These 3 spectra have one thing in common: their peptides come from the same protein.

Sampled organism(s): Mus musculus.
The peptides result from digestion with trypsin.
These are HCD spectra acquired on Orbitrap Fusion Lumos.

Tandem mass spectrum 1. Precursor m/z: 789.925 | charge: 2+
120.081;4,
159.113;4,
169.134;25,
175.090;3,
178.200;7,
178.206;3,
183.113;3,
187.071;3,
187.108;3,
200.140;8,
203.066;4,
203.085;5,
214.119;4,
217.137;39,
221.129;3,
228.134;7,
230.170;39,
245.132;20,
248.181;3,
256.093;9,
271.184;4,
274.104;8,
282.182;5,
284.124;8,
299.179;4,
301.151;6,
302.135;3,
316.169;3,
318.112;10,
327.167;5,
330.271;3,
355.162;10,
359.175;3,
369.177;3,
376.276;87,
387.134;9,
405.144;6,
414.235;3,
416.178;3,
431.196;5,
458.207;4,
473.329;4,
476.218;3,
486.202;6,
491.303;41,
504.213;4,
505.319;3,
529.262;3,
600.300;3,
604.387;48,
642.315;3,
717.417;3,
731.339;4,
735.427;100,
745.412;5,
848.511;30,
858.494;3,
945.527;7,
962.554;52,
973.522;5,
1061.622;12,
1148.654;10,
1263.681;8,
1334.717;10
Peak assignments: 735.43 [y4], 376.28 [y1], 962.55 [y6], 604.39 [y3], 491.30 [y2], 217.14 [a2], 230.17 [whole tag], 848.51 [y5], 245.13 [b2], 1061.62 [y7], 318.11 [int MAD], 1334.72 [y10], 1148.65 [y8], 256.09 [int ADS-H2O], 284.12 [int DSV-H2O], 1263.68 [y9], 274.10 [int ADS], 200.14 [int NI-CO], 228.13 [int NI], 945.53 [y6-NH3], 405.14 [int MADS], 301.15 [int SVN], 203.09 [int MA], 431.20 [b4], 731.34 [b7], 214.12 [int VN], 203.07 [int DS], 159.11 [int SV-CO], 187.11 [int SV], 359.18 [int NIM], 416.18 [int DSVN], 175.09 [int MA-CO], 717.42 [y4-H2O], 316.17 [b3], 414.24 [int SVNI], 302.14 [int DSV], 187.07 [int AD]
Match: IMADSVNIMLDK(+229.16)
Confidence: 99%
Lower-ranked matches: none found

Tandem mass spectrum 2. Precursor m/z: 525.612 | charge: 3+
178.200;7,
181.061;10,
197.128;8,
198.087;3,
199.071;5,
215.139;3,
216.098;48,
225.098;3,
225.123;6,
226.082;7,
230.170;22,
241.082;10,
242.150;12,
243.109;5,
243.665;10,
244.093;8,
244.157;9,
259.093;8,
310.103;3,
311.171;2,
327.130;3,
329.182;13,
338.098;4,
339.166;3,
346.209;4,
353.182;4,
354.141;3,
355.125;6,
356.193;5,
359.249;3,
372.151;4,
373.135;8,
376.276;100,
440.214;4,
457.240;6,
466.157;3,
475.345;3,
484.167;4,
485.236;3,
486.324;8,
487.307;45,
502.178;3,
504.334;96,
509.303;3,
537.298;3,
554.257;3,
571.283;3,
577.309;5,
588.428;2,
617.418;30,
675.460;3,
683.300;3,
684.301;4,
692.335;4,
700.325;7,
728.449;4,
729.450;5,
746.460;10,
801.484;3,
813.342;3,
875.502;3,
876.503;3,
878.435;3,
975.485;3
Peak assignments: 376.28 [y1], 504.33 [y2], 216.10 [b2], 487.31 [y2-NH3], 617.42 [y3], 230.17 [whole tag], 329.18 [b3], 242.15 [int QL], 746.46 [y4], 241.08 [int EE-H2O], 244.16 [y2-NH3++], 486.32 [y2-H2O], 259.09 [int EE], 244.09 [int NE], 373.14 [int NEE], 226.08 [int NE-H2O], 700.33 [b6], 355.13 [int NEE-H2O], 457.24 [b4], 199.07 [b2-NH3], 243.11 [int QN], 356.19 [int LQN], 728.45 [y4-H2O], 372.15 [int QNE], 440.21 [b4-NH3], 485.24 [int LQNE], 683.30 [b6-NH3], 354.14 [int QNE-H2O], 571.28 [b5], 554.26 [b5-NH3], 198.09 [b2-H2O], 875.50 [y5], 502.18 [int NEEE], 359.25 [y1-NH3], 311.17 [b3-H2O]
Match: SQLQNEEELQK(+229.16)
Confidence: 99%
Lower-ranked matches: none found

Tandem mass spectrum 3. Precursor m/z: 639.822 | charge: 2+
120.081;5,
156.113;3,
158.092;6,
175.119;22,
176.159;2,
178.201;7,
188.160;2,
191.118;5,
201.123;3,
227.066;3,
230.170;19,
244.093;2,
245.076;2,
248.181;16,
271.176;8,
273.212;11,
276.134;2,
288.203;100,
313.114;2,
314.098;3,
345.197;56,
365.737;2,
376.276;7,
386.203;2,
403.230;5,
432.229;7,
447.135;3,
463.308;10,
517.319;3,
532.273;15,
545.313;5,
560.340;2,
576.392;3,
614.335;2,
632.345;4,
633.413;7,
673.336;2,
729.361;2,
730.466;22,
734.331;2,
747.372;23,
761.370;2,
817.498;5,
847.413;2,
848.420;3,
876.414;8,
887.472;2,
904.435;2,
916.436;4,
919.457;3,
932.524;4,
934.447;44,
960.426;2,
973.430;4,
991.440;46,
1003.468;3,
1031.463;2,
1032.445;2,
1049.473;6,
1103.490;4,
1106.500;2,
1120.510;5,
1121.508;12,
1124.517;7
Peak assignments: 288.20 [y2], 345.20 [b1], 991.44 [b7], 934.45 [y8], 747.37 [b5], 175.12 [y1], 230.17 [whole tag], 532.27 [y4], 271.18 [y2-NH3], 876.41 [b6], 432.23 [b2], 158.09 [y1-NH3], 545.31 [b3], 403.23 [y3], 916.44 [y8-H2O], 973.43 [b7-H2O], 632.35 [b4], 517.32 [a3], 447.14 [int SDED], 201.12 [int SL], 848.42 [a6], 227.07 [int DE-H2O], 245.08 [int DE], 614.34 [b4-H2O], 847.41 [y7], 386.20 [y3-NH3], 734.33 [y6], 729.36 [b5-H2O]
Match: (+229.16)-N(+0.98)SLSDEDLR
Confidence: 99%
Lower-ranked matches: none found

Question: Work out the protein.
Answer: Cytochrome P450 4A14 (Cyp4a14, O35728).

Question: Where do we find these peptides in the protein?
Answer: IMADSVNIMLDK (158-169), SQLQNEEELQK (269-279), NSLSDEDLR (301-309).

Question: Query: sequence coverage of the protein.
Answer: Residue count: 32 covered of 507 total (6%).